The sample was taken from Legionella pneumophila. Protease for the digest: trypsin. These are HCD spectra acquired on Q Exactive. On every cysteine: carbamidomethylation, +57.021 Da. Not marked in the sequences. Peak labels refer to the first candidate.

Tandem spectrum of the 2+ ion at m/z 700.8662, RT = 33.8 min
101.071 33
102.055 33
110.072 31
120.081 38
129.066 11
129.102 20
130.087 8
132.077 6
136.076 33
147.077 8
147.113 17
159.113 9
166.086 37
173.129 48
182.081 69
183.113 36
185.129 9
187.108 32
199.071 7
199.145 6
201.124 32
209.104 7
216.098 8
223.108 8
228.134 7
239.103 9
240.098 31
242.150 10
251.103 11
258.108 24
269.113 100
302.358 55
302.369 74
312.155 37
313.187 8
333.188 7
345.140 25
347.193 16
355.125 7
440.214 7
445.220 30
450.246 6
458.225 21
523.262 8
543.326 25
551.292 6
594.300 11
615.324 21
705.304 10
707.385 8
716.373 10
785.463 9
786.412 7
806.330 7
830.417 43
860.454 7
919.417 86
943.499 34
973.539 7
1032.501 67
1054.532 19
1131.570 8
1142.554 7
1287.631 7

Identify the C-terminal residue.
That is phenylalanine (F).

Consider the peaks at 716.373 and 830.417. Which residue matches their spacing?
With a residue mass of 114.043, asparagine (N) matches the gap of 114.044.

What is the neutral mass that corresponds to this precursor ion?
Take the m/z, subtract 1.00728, multiply what remains by 2, and you get 1399.718 Da.

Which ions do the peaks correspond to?
166.09: y1, 445.22: y4, 615.32: y6, 716.37: y7, 830.42: y8, 943.50: y9, 1287.63: y12, 201.12: b2, 458.23: b4, 1054.53: y10-NH3, 183.11: b2-H2O, 312.16: b3-H2O, 440.21: b4-H2O, 173.13: a2, 345.14: int SEQ, 101.07: Q immonium, 102.06: E immonium, 110.07: H immonium, 120.08: F immonium

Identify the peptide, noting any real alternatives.
LSEQLNTGLHAAF (almost certain)

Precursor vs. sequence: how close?
By calculation the m/z is 700.8621, which means an error of +5.9 ppm.

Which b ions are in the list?
b2 and b4.

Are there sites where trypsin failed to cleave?
None were missed.